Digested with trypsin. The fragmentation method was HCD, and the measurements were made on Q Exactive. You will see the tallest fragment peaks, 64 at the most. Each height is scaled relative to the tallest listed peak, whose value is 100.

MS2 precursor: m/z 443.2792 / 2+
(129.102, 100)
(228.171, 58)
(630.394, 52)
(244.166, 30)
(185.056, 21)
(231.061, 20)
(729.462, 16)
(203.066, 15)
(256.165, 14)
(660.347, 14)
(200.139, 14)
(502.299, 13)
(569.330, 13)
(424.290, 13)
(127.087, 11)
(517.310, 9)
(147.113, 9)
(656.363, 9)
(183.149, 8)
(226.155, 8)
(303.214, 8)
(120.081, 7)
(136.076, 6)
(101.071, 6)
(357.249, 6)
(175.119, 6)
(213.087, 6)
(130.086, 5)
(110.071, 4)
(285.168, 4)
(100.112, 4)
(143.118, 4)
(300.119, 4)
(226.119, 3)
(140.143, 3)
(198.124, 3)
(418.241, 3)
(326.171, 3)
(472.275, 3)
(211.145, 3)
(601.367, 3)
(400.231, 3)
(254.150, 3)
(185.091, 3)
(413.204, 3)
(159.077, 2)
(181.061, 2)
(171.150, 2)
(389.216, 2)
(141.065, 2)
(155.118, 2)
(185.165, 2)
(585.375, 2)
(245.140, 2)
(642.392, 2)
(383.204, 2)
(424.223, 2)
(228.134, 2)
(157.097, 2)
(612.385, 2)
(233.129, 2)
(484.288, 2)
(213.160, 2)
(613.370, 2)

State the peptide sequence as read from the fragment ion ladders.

At charge 2+, a precursor m/z of 443.2792 gives a neutral mass of 884.544 Da.

y ladder (C-terminus first), start = water + proton (19.018):
y1 147.113: +128.095 = K
y2 303.214: +156.101 = R
y3 418.241: +115.027 = D
y4 517.310: +99.069 = V
y5 630.394: +113.084 = L/I
y6 729.462: +99.068 = V
The last y ion falls 156.09 short of MH+, which corresponds to V with the terminal +57.02

From a start of one proton (1.007), the b ions read from the N-terminal end:
b1 157.097: +156.090 = V with the terminal +57.02
b2 256.165: +99.068 = V

With a calculated mass of 884.544 Da, (cam)-VVLVDRK is the matched peptide. The ladders do not distinguish L from I.

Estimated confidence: 85%
Assigned peaks:
129.102 a1
130.086 y1-NH3
147.113 y1
157.097 b1
185.165 internal VL-CO
213.160 internal VL
228.171 a2
256.165 b2
303.214 y2
400.231 y3-H2O
418.241 y3
484.288 internal LVDR
517.310 y4
612.385 y5-H2O
613.370 y5-NH3
630.394 y5
729.462 y6